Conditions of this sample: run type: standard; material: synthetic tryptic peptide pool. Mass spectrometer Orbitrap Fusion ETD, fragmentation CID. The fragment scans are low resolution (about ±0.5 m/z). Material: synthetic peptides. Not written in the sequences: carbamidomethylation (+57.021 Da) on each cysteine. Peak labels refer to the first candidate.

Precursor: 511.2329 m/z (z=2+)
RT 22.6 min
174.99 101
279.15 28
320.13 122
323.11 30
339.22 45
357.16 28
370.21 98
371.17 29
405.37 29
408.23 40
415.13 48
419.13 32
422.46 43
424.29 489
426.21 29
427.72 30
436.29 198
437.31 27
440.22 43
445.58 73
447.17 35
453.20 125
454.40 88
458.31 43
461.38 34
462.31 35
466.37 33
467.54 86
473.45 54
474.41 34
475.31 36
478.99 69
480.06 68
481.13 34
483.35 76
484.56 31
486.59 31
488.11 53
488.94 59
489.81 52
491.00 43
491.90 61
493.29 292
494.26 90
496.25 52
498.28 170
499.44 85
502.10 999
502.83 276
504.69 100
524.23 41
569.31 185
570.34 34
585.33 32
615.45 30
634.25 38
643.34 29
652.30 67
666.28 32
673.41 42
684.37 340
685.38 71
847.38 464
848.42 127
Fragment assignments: 502.10 is precursor-H2O 2+, 424.29 is y7 2+, 847.38 is y7, 684.37 is y6, 569.31 is y5, 498.28 is y4, 848.42 is y7 M+1, 453.20 is b4, 320.13 is b3-H2O, 174.99 is b2, 370.21 is y3, 685.38 is y6 M+1, 652.30 is b6, 496.25 is a5, 524.23 is b5, 634.25 is b6-H2O, 570.34 is y5 M+1, 666.28 is y6-H2O, 371.17 is y3 M+1
Peptide call: SSYDAQTHL, probability 0.99
PTMs: none; Mass error: +0.0 ppm; Intensity explained: 57%; Bond coverage: 5 of 8; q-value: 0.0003; Observed mass: 1020.451 Da; Cleavage: one end was not made by the enzyme